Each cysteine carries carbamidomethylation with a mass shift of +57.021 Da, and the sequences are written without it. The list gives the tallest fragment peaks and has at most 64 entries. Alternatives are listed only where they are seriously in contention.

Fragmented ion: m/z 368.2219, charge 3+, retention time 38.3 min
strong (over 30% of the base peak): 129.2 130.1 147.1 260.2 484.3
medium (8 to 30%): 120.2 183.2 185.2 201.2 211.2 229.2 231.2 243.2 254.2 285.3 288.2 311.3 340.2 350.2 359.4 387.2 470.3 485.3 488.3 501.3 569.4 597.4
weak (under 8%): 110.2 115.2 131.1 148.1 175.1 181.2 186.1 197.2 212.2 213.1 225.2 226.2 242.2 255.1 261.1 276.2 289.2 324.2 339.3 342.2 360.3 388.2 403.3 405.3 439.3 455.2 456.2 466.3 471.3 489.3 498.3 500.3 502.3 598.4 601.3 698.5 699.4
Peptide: EFKPIEVLK, 0.99
PTMs: none
Calculated monoisotopic mass: 1101.6434 Da
Precursor mass error: +0.4 ppm
Share of listed intensity explained: 51%
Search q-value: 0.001
Organism: Homo sapiens
Residues whose order the peaks leave open: E1-K3
Assigned peaks: y1 (147.1); y2 (260.2); y3 (359.4); y4 (488.3); y5 (601.3); y6 (698.5); y6²⁺ (350.2); b3 (405.3); y1-H2O (129.2); b3-H2O (387.2); b4-H2O (484.3); b5-H2O (597.4); immonium F (120.2); y3 iso1 (360.3); b4-H2O iso1 (485.3); y4 iso1 (489.3); b5-H2O iso1 (598.4); y6 iso1 (699.4)

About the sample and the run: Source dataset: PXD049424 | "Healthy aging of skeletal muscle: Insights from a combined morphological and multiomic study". This one is from Homo sapiens. The sample: material: skeletal muscle biopsy; clinical group: healthy (no neuromuscular disorder); extract: whole tissue protein lysate, tryptic digest. The peptides come from proteins digested with trypsin. Precursors were fragmented using HCD; instrument: Orbitrap Fusion Lumos. MS2 resolution: low (0.5 m/z tolerance).